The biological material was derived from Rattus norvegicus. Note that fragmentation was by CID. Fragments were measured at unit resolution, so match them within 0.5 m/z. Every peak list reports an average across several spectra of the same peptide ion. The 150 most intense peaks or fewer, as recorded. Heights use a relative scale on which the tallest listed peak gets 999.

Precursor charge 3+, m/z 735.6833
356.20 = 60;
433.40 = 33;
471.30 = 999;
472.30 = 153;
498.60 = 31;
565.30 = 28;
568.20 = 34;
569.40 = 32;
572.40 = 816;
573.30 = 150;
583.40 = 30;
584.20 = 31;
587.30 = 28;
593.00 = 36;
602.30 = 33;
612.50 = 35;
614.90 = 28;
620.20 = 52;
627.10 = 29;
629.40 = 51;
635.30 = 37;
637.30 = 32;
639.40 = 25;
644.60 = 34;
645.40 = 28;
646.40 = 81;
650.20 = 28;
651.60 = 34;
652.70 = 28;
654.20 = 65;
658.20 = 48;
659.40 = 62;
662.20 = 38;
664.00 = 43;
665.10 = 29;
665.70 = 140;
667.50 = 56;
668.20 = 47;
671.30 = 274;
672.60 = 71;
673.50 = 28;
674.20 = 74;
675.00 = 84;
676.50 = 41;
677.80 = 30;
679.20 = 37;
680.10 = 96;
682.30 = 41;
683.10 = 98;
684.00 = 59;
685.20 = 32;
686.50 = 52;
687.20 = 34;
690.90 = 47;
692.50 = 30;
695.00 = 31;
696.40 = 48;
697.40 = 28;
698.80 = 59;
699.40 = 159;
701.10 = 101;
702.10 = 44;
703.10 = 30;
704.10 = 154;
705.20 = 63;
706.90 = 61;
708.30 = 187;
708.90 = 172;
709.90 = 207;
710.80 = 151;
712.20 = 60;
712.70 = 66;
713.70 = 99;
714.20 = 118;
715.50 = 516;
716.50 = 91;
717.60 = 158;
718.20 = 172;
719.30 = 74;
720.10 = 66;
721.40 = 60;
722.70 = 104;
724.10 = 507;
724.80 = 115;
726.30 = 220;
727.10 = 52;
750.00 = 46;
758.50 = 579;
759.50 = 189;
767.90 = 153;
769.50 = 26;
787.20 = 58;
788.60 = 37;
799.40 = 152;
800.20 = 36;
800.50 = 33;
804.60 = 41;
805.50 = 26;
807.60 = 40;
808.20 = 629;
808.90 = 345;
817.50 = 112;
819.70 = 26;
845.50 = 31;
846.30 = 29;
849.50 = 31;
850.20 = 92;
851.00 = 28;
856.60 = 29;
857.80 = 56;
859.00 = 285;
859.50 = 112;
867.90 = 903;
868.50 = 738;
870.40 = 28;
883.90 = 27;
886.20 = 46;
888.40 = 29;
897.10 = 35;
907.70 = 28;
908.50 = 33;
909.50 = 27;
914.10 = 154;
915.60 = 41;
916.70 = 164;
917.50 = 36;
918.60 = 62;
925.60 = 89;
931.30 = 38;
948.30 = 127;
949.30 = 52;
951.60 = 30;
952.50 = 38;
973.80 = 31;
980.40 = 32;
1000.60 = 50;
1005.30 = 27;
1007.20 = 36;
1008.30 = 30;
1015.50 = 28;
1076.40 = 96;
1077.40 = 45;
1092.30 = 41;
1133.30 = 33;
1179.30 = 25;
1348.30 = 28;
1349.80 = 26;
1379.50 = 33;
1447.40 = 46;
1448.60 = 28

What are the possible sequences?
LNQPDC[Carbamidomethyl]GYGAGGTGVSVTPAQR (99%)

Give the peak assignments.
y4	471.30
y4 M+1	472.30
b5	568.20
y5	572.40
y5 M+1	573.30
b13^2	646.40
y6	671.30
b14^2	675.00
b15-H2O^2	715.50
b15^2	724.10
y7	758.50
y7 M+1	759.50
b16^2	767.90
b17-H2O^2	808.20
b17^2	817.50
b18-H2O^2	859.00
b18^2	867.90
b19^2 or y19-H2O^2	916.70
y19^2	925.60
b8	948.30
b8 M+1	949.30
y10	1015.50
b10	1076.40
b10 M+1	1077.40

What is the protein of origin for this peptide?
NLR family member X1 (Nlrx1, Q5FVQ8), residues 324 to 345.

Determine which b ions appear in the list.
b5, b8, b10, b13, b14, b15, b16, b17 and b18.

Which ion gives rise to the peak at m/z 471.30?
At m/z 471.30: y4, corresponding to the last 4 residues (PAQR), charge 1+.

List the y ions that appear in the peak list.
y4, y5, y6, y7, y10 and y19.